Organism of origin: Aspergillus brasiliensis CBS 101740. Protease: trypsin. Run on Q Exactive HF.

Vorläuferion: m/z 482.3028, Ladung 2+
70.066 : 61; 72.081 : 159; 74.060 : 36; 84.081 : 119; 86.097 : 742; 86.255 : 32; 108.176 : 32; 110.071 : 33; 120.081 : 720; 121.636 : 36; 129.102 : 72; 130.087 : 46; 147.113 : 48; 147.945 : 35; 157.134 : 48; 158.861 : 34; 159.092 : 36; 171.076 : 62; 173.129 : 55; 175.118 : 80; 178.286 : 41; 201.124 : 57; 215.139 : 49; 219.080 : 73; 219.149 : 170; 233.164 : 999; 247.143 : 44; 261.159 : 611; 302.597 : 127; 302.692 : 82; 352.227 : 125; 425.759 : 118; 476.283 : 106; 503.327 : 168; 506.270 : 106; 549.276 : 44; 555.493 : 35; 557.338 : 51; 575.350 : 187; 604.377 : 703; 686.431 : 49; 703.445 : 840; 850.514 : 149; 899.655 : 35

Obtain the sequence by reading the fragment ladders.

Charge 2+ and m/z 482.3028 put the neutral mass of the precursor at 962.591 Da.

y ladder, starting at 19.018 for water plus a proton, read from the C-terminus:
y1 147.113: +128.095 = K
y(n) 503.327: +356.214 = a gap, left open
y(n) 604.377: +101.050 = T
y(n) 703.445: +99.068 = V
y(n) 850.514: +147.069 = F
Intact peptide (MH+) less the final y ion: 113.08 = L/I

The steps fix LFVT[356.214 Da]K, where a mass stands for residues that they leave open. I and L are not distinguished.

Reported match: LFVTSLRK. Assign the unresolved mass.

Gap 356.214 -> SLR (356.217)
Calculated mass 962.591 Da; observed 962.591 Da.

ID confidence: very high
Assignments: 233.164: a2, 703.445: y6, 86.097: L/I immonium, 120.081: F immonium, 604.377: y5, 261.159: b2, 219.149: FV-CO internal, 503.327: y4, 72.081: V immonium, 850.514: y7, 352.227: y6++, 84.081: K-NH3 immonium, 425.759: y7++, 302.692: y5++, 129.102: y1-H2O, 201.124: VT internal, 173.129: VT-CO internal, 147.113: y1, 130.087: y1-NH3, 247.143: FV internal, 74.060: T immonium